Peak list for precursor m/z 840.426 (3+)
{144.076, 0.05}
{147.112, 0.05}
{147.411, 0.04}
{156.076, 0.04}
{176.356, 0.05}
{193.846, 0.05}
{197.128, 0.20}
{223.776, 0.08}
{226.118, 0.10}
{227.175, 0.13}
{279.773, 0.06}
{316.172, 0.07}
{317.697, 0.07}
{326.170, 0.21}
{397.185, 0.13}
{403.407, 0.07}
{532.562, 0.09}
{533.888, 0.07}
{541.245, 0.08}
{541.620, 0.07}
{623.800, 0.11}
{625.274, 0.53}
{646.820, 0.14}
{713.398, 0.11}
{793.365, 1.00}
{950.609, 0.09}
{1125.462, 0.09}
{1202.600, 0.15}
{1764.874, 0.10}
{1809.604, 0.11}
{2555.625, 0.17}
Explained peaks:
156.08	y1 +H
625.27	y5
793.37	y7 +PA
397.19	y7^2
623.80	y12^2
227.18	b2 +IL
713.40	b7
197.13	internal-PV
226.12	internal-PQ
326.17	internal-PVE
541.25	internal-PAPQM[Oxidation]
Possible peptides: {"ILGGQLMSVSSSLPVEGAPAPQM[Oxidation]PH": "highly likely, 90%"}
PTMs: oxidation on M23 | Elemental formula: C109H179N29O35S2 | Calculated monoisotopic mass: 2518.2560 Da | Cleavages seen: 6 of 24 | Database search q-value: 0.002 | Protein match: 3'-5' exoribonuclease 1 (Eri1, Q7TMF2) | Neutral mass: 2518.256 Da | Cleavage: one end was not made by the enzyme

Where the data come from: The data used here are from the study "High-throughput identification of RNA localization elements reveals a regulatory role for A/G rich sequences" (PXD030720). The sample was taken from Mus musculus. The study identifies RNA sequence elements in mouse 3′ UTRs that direct transcripts to neurites, using a massively parallel reporter assay in neuronal cell lines. Proteins binding the identified localization elements were found by pull-down with desthiobiotinylated RNA probes from lysates of differentiated CAD or N2a cells, followed by LC-MS/MS. Recorded for this sample: material: RNA pull-down eluate from differentiated neuronal cell lysate; extract: desthiobiotinylated RNA affinity purification. The protease used was trypsin. Run on Q Exactive HF. The peak lists were processed by MaxQuant, which moves fragments of known charge to their 1+ m/z.